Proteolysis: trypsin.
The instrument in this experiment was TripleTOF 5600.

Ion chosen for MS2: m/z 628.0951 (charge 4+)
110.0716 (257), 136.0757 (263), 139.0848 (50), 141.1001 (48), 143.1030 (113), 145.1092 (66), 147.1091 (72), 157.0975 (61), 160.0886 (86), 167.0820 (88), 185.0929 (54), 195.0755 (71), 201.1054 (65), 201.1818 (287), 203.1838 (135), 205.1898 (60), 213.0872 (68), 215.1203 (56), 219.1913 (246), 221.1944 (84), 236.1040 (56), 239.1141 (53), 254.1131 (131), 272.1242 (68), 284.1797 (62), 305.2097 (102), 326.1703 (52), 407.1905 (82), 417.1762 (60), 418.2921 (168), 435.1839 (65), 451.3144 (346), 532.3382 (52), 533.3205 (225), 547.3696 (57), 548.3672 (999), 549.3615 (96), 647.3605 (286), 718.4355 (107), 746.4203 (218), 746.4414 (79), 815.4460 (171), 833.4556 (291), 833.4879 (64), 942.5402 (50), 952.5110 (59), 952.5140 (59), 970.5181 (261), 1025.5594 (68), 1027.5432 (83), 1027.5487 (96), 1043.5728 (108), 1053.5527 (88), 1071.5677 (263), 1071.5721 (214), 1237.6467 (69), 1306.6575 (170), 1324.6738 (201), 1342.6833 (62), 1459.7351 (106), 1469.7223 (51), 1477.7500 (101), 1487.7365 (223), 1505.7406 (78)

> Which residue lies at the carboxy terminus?
The residue is lysine (K).

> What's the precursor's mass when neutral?
Using (m/z − 1.00728) × 4, the mass is 2508.351 Da.

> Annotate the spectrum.
mz,ion
451.31,y1 +K[iTRAQ8plex]
548.37,y2 +P
418.29,b1 +[iTRAQ8plex]-L
533.32,b2 +D
647.36,b3 +N
746.42,b4 +V
833.46,b5 +S
970.52,b6 +H
1071.57,b7 +T
1342.68,b10 +PSS
1505.74,b11 +Y
815.45,b5-H2O
952.51,b6-H2O
1053.55,b7-H2O
1237.65,b9-H2O
1324.67,b10-H2O
1487.74,b11-H2O
718.44,a4
1043.57,a7
1477.75,a11
239.11,internal-HT
254.11,internal-PSS-H2O
272.12,internal-PSS
435.18,internal-PSSY
110.07,imm H
136.08,imm Y
305.21,tag ion

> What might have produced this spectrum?
[iTRAQ8plex]-LDNVSHTPSSYIETLPK[iTRAQ8plex]
Posterior probability: 99%
Alternative assignments: none found

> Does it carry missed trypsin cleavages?
None.

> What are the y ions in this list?
y1 and y2.

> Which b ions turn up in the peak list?
b1, b2, b3, b4, b5, b6, b7, b10 and b11.